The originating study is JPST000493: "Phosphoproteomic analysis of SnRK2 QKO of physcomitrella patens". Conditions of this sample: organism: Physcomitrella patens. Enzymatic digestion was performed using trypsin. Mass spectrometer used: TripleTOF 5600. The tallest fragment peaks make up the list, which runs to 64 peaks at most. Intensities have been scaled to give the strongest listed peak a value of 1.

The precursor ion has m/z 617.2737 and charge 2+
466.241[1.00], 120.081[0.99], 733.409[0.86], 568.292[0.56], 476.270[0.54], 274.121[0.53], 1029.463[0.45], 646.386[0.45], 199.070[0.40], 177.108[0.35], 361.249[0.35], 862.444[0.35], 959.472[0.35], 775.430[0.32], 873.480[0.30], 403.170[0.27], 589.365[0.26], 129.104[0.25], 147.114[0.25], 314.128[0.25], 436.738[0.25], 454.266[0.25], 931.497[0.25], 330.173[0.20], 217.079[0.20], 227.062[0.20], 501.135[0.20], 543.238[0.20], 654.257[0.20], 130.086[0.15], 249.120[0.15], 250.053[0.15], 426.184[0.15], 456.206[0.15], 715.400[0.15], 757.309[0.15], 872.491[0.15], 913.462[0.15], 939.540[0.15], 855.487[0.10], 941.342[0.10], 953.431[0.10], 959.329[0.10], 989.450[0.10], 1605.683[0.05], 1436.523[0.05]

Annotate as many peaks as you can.
147.114 -> y1 +K | 361.249 -> y3 +TL | 476.270 -> y4 +D | 589.365 -> y5 +I | 646.386 -> y6 +G | 733.409 -> y7 +S | 862.444 -> y8 +E | 1029.463 -> y9 +S(+79.97) | 501.135 -> b4 | 129.104 -> y1-H2O | 130.086 -> y1-NH3 | 715.400 -> y7-H2O | 931.497 -> y9-H3PO4 | 466.241 -> y9-H3PO4++ | 274.121 -> b3-H3PO4 | 403.170 -> b4-H3PO4 | 989.450 -> b10-H3PO4 | 568.292 -> parent-H3PO4++ | 120.081 -> imm F

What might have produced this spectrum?
GFS(+79.97)ESGIDTLK
Conf.: 0.98

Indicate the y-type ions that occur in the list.
y1, y3, y4, y5, y6, y7, y8 and y9.

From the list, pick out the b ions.
b4.

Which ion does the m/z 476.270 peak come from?
m/z 476.270 is assigned as y4, that is, the last 4 residues (DTLK), charge 1+.

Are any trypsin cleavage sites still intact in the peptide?
Count: 0.